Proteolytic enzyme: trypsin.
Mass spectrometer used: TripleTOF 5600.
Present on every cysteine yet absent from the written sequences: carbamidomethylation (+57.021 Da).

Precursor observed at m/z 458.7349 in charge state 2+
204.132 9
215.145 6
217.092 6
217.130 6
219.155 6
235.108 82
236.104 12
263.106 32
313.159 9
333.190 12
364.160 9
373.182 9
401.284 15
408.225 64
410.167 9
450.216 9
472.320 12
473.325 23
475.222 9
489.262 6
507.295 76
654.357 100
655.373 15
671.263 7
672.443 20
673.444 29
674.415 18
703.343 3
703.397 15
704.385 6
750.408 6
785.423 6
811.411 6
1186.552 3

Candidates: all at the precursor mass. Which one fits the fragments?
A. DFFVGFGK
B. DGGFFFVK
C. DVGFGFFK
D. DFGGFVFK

A, that is, DFFVGFGK.

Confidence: 0.90
Annotation: 654.36: y_6, 235.11: a_2, 507.30: y_5, 408.23: y_4, 263.11: b_2, 333.19: y_3-H2O, 204.13: y_2, 410.17: b_3, 450.22: precursor-NH3^2